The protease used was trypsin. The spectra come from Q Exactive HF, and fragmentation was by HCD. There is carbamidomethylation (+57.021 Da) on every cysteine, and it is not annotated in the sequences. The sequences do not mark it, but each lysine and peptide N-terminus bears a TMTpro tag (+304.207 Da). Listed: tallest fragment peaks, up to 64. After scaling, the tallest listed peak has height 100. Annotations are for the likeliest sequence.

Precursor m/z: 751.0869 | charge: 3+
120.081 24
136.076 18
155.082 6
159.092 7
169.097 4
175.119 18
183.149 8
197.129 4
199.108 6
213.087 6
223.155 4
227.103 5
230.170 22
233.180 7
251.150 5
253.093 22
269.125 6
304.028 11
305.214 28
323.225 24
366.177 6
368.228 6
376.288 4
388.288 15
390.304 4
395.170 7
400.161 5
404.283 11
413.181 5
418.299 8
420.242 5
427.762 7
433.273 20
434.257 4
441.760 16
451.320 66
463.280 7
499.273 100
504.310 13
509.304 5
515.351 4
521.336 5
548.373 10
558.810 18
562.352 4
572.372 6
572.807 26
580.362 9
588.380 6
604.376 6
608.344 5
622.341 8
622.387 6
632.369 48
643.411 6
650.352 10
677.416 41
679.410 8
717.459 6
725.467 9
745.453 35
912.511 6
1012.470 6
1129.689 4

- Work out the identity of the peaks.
  120.08 = imm(F), 199.11 = int PE-CO, 223.16 = int LH-CO, 227.10 = int PE, 251.15 = int LH, 253.09 = int HD, 305.21 = intact tag, 366.18 = int LHD, 400.16 = int HDF, 433.27 = b1, 441.76 = b5 2+, 451.32 = y1, 499.27 = b6 2+, 504.31 = b2, 562.35 = y2-H2O, 572.81 = b7 2+, 580.36 = y2, 604.38 = a3, 622.34 = b8 2+, 632.37 = b3, 677.42 = y3, 717.46 = a4, 745.45 = b4

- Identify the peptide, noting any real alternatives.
  QAQLHDFVMSLPEK, 0.99

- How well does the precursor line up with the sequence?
  The deviation from the calculated m/z of 751.0849 is +2.7 ppm.

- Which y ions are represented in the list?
  y1, y2 and y3.

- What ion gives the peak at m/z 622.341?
  m/z 622.341 represents b8 2+, namely the first 8 residues (QAQLHDFV), charge 2+.